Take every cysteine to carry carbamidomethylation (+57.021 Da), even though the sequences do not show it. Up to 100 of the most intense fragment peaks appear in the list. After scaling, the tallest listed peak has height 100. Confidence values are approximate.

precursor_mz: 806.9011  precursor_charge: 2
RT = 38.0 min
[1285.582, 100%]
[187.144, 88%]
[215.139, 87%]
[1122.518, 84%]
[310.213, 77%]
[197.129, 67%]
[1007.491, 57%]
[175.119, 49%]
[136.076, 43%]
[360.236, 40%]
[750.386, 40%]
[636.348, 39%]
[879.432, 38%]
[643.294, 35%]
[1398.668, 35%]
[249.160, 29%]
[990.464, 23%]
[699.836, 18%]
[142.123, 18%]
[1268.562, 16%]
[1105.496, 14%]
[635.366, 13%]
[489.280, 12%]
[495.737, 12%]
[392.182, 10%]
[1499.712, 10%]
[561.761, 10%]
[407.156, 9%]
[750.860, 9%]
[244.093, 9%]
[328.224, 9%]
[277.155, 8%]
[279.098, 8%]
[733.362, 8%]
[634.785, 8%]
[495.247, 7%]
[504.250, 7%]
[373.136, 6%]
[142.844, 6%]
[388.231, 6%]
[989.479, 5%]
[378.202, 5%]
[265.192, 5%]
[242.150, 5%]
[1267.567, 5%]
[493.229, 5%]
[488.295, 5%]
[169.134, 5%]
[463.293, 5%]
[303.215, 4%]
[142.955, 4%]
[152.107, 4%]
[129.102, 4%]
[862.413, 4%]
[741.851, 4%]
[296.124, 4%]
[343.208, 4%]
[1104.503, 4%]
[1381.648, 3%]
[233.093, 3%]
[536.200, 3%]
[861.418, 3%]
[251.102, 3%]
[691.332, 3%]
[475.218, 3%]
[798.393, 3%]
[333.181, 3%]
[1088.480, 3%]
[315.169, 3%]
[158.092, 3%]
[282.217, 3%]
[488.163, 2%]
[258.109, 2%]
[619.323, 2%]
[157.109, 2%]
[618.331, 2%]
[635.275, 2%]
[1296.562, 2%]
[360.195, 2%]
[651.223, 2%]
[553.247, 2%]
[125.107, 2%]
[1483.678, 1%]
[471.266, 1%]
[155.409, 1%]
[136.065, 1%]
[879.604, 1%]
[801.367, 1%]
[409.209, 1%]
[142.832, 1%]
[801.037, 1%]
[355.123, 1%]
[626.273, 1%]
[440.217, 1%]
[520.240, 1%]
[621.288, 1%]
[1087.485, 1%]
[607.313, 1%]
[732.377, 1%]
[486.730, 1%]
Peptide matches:
- ITIYDQENFQ[Deamidated]GKR [probable]
- ITIYDQEN[Deamidated]FQGKR [outside chance]
The site of the modification is ambiguous.
Molecular formula: C71H109N19O24 | Calculated mass: 1611.7893 Da | Precursor mass error: -1.0 ppm | Share of listed intensity explained: 89% | Backbone bonds with an ion: 12 of 12 | Source protein: Beta-crystallin A3 (CRYBA1, P05813) | Residues: 33-45 | Observed mass: 1611.788 Da | Residues the ladder does not order: none
Fragment assignments, taking the likeliest candidate:
136.076,Imm-Y
157.109,y1-H2O
158.092,y1-NH3
175.119,y1
187.144,a2
197.129,b2-H2O
215.139,b2
244.093,DQ internal
249.160,IY-CO internal
251.102,YD-CO internal
258.109,QE internal
277.155,IY internal
279.098,YD internal
303.215,y2
310.213,b3-H2O
315.169,Q[Deamidated]GK internal
328.224,b3
343.208,y3-NH3
355.123,DQE-H2O internal
360.236,y3
373.136,DQE internal
378.202,TIY internal
392.182,IYD internal
407.156,YDQ internal
440.217,y7^2
471.266,y4-H2O
489.280,y4
493.229,TIYD internal
495.247,y8-H2O^2
495.737,y8-NH3^2
504.250,y8^2
520.240,IYDQ internal
536.200,YDQE internal
553.247,y9-NH3^2
561.761,y9^2
619.323,y5-NH3
634.785,y10-NH3^2
636.348,y5
643.294,y10^2
699.836,y11^2
733.362,y6-NH3
741.851,y12-NH3^2
750.386,y6
798.393,p-NH3^2
861.418,y7-H2O
862.413,y7-NH3
879.432,y7
989.479,y8-H2O
990.464,y8-NH3
1007.491,y8
1104.503,y9-H2O
1105.496,y9-NH3
1122.518,y9
1267.567,y10-H2O
1268.562,y10-NH3
1285.582,y10
1381.648,y11-NH3
1398.668,y11
1499.712,y12

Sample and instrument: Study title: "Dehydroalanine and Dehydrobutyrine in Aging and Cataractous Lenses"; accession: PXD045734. Sample from Homo sapiens. Sample details: material: lens fiber cells; extract: urea-insoluble fraction; lens region: cortex. The peptides result from digestion with trypsin. Run on Q Exactive, fragmented with HCD.